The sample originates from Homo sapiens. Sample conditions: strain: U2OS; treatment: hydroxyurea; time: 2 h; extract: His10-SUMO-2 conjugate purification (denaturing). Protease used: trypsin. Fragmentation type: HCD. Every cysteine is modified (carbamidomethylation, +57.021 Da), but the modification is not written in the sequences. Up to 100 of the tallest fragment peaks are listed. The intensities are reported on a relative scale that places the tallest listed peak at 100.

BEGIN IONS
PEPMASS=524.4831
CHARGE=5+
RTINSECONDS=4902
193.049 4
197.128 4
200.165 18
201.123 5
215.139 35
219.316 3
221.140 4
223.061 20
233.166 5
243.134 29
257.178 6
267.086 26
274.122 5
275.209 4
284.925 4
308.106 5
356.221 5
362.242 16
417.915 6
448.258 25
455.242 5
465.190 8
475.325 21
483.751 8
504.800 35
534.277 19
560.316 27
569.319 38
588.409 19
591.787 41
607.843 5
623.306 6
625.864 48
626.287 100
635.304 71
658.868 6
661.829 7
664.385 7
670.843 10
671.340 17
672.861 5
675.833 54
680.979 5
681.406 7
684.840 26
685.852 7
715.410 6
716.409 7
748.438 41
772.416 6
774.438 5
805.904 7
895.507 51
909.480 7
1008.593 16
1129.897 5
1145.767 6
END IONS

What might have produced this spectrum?
TGRILACHGTDSVLELFCILSKK
Chance of being right: 99%

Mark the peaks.
y(2)	275.21
y(3)	362.24
y(4)	475.33
y(5)	588.41
y(6)	748.44
y(7)	895.51
y(7)^2	448.26
y(8)	1008.59
y(8)^2	504.80
y(9)^2	569.32
y(10)^2	625.86
b(7)	772.42
b(8)	909.48
b(8)^2	455.24
b(9)^2	483.75
b(10)^2	534.28
b(11)^2	591.79
b(12)^2	635.30
b(13)^2	684.84
b(15)^2	805.90
y(9)-H2O^2	560.32
b(13)-H2O^2	675.83
int(LS)	201.12
int(LE-CO)	215.14
int(LE)	243.13
int(CI)	274.12
int(FC)	308.11
int(LEL)	356.22

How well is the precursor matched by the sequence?
m/z (calc) = 524.4817; error = +2.7 ppm.

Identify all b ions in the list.
b7, b8, b9, b10, b11, b12, b13 and b15.

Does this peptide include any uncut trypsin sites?
2, C-terminal to R3 and K22.

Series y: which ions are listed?
y2, y3, y4, y5, y6, y7, y8, y9 and y10.